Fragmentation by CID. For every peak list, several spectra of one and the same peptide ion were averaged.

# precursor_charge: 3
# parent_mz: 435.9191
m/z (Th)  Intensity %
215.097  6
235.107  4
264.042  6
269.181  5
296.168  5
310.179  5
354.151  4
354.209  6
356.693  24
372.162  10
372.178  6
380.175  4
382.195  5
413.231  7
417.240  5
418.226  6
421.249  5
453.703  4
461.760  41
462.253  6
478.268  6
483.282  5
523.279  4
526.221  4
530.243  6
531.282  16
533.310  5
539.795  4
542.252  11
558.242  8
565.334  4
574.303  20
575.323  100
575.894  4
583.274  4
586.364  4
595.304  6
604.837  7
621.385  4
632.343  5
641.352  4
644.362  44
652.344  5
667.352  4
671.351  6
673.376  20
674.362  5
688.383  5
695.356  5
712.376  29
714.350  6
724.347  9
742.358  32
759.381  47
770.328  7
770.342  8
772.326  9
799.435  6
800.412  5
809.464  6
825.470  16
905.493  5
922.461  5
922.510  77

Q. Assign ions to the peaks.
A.
| m/z | ion |
|---|---|
| 356.693 | y6(2+) |
| 413.231 | y7(2+) |
| 421.249 | y3 |
| 461.760 | y8(2+) |
| 478.268 | y4 |
| 531.282 | y10-NH3(2+) |
| 539.795 | y10(2+) |
| 575.323 | y5 |
| 695.356 | y6-NH3 |
| 712.376 | y6 |
| 825.470 | y7 |
| 905.493 | y8-NH3 |
| 922.510 | y8 |

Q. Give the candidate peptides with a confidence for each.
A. {"VAGGVPIHPGFVR": 0.99}